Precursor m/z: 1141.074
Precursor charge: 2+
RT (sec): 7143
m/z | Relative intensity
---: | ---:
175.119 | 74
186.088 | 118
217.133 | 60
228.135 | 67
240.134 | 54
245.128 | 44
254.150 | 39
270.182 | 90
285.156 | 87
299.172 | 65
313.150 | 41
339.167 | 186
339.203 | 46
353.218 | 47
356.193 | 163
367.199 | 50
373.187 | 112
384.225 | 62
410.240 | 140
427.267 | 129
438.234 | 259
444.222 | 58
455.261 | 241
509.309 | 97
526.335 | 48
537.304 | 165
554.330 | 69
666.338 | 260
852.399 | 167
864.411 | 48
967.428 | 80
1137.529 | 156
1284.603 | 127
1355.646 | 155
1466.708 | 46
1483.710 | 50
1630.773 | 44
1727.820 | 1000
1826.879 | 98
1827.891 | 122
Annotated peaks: y1 (175.119), y5 (666.338), y7 (852.399), y8 (967.428), y10 (1137.529), y11 (1284.603), y12 (1355.646), y13 (1483.710), y14 (1630.773), y15 (1727.820), y15 2+ (864.411), y16 (1826.879), b2 (186.088), b3 (299.172), b4 (356.193), b5 (455.261), b6 (554.330), b4-NH3 (339.167), b5-NH3 (438.234), b6-NH3 (537.304), a5 (427.267), a6 (526.335), int. PF-CO (217.133), int. NL (228.135), int. PF (245.128), int. LGV (270.182), int. NLG (285.156), int. GVVP (353.218), int. PFQ (373.187), int. NLGV (384.225), int. PFQA (444.222), y16 isotope (1827.891)
Putative peptide: ANLGVVPFQAFGLDADTGWFR, high
Modified residues: none; Chemical formula: C107H153N27O29; Explained intensity: 90%; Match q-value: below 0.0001; From protein: Aminotransferase, class I (MXAN_0531, Q1DEX3); Protein's organism: Myxococcus xanthus; Precursor neutral mass: 2280.133 Da; Order taken from the database: A1-N2, G12-L13, A15-D16, T17-F20

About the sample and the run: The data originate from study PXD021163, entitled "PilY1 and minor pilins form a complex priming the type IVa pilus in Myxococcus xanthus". The sample analysed here came from Myxococcus xanthus DK 1622. Sample conditions: strain: DK1622 derivative. Enzyme used for proteolysis: trypsin. Mass spectrometer used: Q Exactive.